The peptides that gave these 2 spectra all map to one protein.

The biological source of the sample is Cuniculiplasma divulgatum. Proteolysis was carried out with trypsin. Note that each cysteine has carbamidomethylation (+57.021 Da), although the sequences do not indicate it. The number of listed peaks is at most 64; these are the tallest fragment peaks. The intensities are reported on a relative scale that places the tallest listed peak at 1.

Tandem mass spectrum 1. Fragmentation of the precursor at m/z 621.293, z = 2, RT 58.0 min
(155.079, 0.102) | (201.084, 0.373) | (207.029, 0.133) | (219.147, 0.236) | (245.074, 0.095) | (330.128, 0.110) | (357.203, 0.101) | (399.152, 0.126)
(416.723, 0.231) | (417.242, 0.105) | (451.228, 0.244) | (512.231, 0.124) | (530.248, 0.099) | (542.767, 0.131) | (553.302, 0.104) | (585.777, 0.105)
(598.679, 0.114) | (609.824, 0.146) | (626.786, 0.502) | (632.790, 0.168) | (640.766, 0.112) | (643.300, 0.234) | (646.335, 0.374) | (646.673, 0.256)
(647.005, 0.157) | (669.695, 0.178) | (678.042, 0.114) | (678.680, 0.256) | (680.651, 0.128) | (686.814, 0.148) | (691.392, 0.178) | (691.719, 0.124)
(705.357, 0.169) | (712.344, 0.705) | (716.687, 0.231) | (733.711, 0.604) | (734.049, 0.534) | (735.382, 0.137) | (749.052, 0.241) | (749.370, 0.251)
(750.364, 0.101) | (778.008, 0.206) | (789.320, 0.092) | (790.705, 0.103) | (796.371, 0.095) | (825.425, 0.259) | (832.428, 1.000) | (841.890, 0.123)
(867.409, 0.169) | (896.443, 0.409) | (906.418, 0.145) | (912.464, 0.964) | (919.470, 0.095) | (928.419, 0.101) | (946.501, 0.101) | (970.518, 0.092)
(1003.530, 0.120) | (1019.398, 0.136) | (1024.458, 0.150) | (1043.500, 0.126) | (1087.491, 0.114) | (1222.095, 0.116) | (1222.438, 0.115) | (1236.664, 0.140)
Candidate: AEESLNFFER [99%]
Peak identities:
- b_2+, 201.084
- b_3+, 330.128
- b_4-H2O+, 399.152
- y_3+, 451.228
- b_5-H2O+, 512.231
- b_5+, 530.248
- y_9++, 585.777
- y_5+, 712.344
- y_6+, 825.425
- y_7+, 912.464
- y_8-NH3+, 1024.458

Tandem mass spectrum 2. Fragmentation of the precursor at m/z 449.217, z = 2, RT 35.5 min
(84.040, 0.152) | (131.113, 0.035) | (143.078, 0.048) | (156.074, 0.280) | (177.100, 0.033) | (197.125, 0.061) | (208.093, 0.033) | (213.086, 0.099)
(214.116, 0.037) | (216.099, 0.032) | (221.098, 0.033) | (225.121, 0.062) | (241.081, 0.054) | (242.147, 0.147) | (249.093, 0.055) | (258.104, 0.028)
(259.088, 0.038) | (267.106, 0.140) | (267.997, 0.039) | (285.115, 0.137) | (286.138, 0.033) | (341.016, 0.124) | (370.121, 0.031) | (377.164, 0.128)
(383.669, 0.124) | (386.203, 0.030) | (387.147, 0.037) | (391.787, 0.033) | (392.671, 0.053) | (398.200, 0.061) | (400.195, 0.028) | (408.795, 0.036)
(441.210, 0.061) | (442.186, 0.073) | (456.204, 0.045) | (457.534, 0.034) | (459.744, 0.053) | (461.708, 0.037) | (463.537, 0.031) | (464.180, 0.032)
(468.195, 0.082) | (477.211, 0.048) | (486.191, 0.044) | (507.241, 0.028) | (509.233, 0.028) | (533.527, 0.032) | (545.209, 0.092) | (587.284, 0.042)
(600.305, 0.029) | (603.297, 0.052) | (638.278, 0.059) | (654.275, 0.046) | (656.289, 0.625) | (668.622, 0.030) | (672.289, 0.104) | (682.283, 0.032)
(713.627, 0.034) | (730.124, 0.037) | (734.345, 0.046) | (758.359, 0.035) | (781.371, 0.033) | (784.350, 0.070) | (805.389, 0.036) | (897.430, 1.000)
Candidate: LQEEIEH [99%]
Peak identities:
- y_1+, 156.074
- b_2-NH3+, 225.121
- b_2+, 242.147
- y_2-H2O+, 267.106
- y_2+, 285.115
- y_6-H2O++, 383.669
- QEE internal, 387.147
- y_6++, 392.671
- y_3+, 398.200
- y_4-H2O+, 509.233
- y_5-H2O+, 638.278
- y_5+, 656.289
- y_6+, 784.350

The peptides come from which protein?
Enolase (eno, A0A1N5V9K4).

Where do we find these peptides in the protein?
AEESLNFFER (59-68), LQEEIEH (399-405).

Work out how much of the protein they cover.
covered=17; length=405 residues; coverage=4%